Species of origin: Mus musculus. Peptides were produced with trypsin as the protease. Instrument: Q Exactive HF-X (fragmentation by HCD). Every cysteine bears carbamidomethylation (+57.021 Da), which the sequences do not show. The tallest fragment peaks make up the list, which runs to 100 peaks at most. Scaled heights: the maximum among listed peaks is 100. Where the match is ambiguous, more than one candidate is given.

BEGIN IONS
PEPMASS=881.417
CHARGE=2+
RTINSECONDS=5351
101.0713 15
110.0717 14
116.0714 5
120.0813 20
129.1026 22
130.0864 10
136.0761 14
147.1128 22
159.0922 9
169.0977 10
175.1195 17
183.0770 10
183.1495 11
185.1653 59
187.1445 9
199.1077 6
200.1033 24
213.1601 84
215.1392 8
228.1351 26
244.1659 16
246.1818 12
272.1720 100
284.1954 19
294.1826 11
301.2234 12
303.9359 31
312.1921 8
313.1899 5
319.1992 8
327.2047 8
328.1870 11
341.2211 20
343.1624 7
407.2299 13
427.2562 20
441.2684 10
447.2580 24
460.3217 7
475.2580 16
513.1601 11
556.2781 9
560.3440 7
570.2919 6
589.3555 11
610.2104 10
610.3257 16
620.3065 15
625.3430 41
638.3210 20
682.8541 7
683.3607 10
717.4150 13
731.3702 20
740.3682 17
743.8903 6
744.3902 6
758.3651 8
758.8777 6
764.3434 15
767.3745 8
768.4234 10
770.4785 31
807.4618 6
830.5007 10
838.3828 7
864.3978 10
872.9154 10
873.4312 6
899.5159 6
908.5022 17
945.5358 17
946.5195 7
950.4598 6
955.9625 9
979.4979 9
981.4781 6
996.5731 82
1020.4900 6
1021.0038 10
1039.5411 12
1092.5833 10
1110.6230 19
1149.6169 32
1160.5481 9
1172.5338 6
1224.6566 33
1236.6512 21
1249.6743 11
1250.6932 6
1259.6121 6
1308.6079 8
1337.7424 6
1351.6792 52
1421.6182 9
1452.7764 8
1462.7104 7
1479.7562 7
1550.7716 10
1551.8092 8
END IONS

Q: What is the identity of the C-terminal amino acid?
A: Lysine (K)

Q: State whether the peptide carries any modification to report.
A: Yes, cyclisation to pyroglutamate on the N-terminus.

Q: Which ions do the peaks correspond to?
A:
m/z 147.1128: y1 +K
m/z 244.1659: y2 +P
m/z 341.2211: y3 +P
m/z 807.4618: y6 +YRF
m/z 908.5022: y7 +T
m/z 1039.5411: y8 +M
m/z 1249.6743: y10 +PL
m/z 625.3430: y10++
m/z 682.8541: y11++ +D
m/z 740.3682: y12++ +D
m/z 513.1601: b5
m/z 610.2104: b6 +P
m/z 1421.6182: b12
m/z 129.1026: y1-H2O
m/z 130.0864: y1-NH3
m/z 1462.7104: y12-NH3
m/z 731.3702: y12-H2O++
m/z 872.9154: prec-NH3++
m/z 101.0713: imm Q
m/z 120.0813: imm F
m/z 136.0761: imm Y
m/z 683.3607: y11++ M+1

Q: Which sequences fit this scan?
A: [Gln->pyro-Glu]-QNGDDPLMTYRFPPK (prob. 99%)

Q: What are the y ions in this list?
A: y1, y2, y3, y6, y7, y8, y10, y11 and y12.